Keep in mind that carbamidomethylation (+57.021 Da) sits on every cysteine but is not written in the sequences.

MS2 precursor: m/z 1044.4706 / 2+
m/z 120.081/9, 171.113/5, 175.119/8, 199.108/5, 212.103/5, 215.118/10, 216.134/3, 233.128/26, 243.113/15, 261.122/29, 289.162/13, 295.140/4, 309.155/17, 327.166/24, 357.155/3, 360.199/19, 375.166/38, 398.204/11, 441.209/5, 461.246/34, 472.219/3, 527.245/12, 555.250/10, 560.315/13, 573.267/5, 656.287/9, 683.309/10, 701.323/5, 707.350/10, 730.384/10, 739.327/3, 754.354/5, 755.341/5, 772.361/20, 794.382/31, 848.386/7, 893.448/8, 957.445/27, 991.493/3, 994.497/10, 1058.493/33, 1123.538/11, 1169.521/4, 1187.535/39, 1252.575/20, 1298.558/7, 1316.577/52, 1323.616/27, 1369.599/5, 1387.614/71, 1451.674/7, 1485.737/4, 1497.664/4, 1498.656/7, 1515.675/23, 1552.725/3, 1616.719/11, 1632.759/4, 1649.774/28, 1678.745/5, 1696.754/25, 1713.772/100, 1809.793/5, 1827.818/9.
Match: [+42.0106]-AFNPTQAEETYSM[+15.9949]VTANR (0.80); else something unlisted (0.20)
Peaks accounted for: 120.081 is immonium F, 171.113 is internal PT-CO, 175.119 is y1, 199.108 is internal PT, 212.103 is internal NP, 233.128 is a2, 243.113 is b2-H2O, 261.122 is b2, 289.162 is y2, 309.155 is internal PTQ-H2O, 327.166 is internal PTQ, 357.155 is b3-H2O, 360.199 is y3, 375.166 is b3, 398.204 is internal PTQA, 441.209 is internal NPTQ, 461.246 is y4, 472.219 is b4, 527.245 is internal PTQAE, 555.250 is b5-H2O, 560.315 is y5, 573.267 is b5, 656.287 is internal PTQAEE, 683.309 is b6-H2O, 701.323 is b6, 707.350 is y6, 730.384 is y7-CH4SO, 754.354 is b7-H2O, 755.341 is b7-NH3, 772.361 is b7, 794.382 is y7, 848.386 is y15-H2O^2+, 893.448 is y8-CH4SO, 957.445 is y8, 994.497 is y9-CH4SO, 1058.493 is y9, 1123.538 is y10-CH4SO, 1169.521 is y10-H2O, 1187.535 is y10, 1252.575 is y11-CH4SO, 1298.558 is y11-H2O, 1316.577 is y11, 1323.616 is y12-CH4SO, 1369.599 is y12-H2O, 1387.614 is y12, 1451.674 is y13-CH4SO, 1497.664 is y13-H2O, 1498.656 is y13-NH3, 1515.675 is y13, 1552.725 is y14-CH4SO, 1616.719 is y14, 1649.774 is y15-CH4SO, 1696.754 is y15-NH3, 1713.772 is y15, 1809.793 is y16-H2O, 1827.818 is y16

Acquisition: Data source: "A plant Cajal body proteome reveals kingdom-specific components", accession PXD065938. Derived from Nicotiana benthamiana. Sample conditions: material: leaf nuclear fractions and isolated Cajal bodies; extract: fluorescence-activated sorted nuclei and particles, crosslink reversed; method: label-free, Orbitrap Exploris 480, top20 HCD; pooled peak list. Digestion protease: trypsin. Multiply charged fragments may be listed at their singly charged m/z, since the data were charge-deconvoluted.